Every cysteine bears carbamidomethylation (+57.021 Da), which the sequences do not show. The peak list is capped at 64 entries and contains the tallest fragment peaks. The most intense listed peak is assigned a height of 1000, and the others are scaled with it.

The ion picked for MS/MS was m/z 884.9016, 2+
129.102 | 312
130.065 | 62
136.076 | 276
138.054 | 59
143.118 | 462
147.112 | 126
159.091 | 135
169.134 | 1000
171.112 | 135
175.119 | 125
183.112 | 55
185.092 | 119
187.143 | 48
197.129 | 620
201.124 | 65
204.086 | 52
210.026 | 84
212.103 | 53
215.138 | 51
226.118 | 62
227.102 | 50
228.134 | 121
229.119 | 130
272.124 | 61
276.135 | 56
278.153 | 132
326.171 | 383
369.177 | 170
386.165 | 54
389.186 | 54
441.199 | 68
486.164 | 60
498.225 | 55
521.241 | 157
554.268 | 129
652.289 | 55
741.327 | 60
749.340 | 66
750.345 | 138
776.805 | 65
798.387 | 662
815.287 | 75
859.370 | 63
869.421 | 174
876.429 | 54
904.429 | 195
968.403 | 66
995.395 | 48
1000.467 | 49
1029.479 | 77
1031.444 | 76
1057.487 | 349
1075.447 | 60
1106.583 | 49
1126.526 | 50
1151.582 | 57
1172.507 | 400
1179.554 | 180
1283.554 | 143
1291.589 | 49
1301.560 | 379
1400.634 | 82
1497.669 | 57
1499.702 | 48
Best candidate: GDVPVEN(+0.98)GMAPFFEMK (prob. 0.99)
PTMs: deamidation on N7; Theoretical neutral mass: 1767.7848 Da; Explained intensity: 42%; From protein: Palladin (PALLD, Q8WX93); Protein's organism: Homo sapiens; Stretches of unproven order: G1-V3, P11-F12, F13-E14
Identified fragments: 147.11: y1, 278.15: y2, 554.27: y4, 798.39: y6, 869.42: y7, 1000.47: y8, 1057.49: y9, 1172.51: y10, 1301.56: y11, 1400.63: y12, 1497.67: y13, 749.34: y13++, 272.12: b3, 369.18: b4, 129.10: y1-H2O, 389.19: y3-H2O, 1283.55: y11-H2O, 326.17: int(PVE), 441.20: int(PVEN(+0.98)), 521.24: int(PFFE)

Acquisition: The origin of the sample is Homo sapiens. Sample conditions: material: saphenous vein tissue; clinical group: varicose vein; extract: 4 M guanidine hydrochloride extract. Fragmentation was carried out by HCD.